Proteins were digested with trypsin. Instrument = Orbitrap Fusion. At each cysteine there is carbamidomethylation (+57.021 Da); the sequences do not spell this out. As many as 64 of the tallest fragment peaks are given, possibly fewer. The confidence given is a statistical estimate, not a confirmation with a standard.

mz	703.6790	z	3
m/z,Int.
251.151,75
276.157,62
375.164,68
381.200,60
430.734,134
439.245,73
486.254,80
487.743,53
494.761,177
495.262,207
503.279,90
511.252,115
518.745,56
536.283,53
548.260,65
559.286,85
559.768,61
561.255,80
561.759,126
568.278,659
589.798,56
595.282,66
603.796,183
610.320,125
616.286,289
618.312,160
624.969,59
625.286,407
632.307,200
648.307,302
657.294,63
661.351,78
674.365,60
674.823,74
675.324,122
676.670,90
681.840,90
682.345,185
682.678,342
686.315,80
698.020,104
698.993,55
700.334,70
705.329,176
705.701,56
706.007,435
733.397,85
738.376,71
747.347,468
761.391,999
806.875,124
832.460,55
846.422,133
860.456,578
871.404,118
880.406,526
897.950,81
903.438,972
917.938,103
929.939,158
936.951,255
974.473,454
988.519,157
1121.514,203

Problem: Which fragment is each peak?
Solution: y2 +EK 276.157; y4 +NL 503.279; y5 +D 618.312; y6 +E 747.347; y7 +V 846.422; y8 +G 903.438; y9 +A 974.473; y9^2 487.743; y10 +M[+15.9949] 1121.514; y10^2 561.255; y11^2 +Q 625.286; y12^2 +V 674.823; y17^2 929.939; b2 +LH 251.151; b6 648.307; b7 +I 761.391; b7^2 381.200; b8 +V 860.456; b8^2 430.734; b9 +Q 988.519; b9^2 494.761; b10^2 +M[+15.9949] 568.278; b11^2 +A 603.796; b12^2 +G 632.307; b13^2 +V 681.840; y4-NH3 486.254; y11-H2O^2 616.286; b10-NH3^2 559.768; b11-NH3^2 595.282; a7 733.397; a8 832.460; precursor-CH4SO^3 682.345; internal PNEGI 511.252; internal PNEGIV 610.320; b9^2 M+1 495.262; y12^2 M+1 675.324; precursor-CH4SO^3 M+1 682.678

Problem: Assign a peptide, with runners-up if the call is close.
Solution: LHPNEGIVQM[+15.9949]AGVEDNLEK
Posterior probability: 0.99